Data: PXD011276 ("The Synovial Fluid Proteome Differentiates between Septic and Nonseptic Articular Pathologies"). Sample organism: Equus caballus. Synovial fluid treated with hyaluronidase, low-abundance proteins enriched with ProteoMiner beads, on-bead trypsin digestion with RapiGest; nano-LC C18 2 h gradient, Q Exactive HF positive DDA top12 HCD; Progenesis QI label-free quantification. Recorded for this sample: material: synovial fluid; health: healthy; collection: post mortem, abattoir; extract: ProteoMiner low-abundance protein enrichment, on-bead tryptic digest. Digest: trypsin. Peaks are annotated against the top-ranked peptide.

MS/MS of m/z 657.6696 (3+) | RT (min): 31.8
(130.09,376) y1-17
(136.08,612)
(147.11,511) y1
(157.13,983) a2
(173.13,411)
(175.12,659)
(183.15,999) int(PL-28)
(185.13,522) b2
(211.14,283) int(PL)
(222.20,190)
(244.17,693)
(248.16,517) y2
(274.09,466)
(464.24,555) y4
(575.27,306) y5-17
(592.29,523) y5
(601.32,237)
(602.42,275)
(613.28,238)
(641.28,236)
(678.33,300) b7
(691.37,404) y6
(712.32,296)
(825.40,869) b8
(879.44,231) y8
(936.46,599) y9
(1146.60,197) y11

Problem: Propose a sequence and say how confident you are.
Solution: LAGQNHGFPLGSTVQSETK
Assignment confidence: 99%

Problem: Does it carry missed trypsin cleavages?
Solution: No missed sites.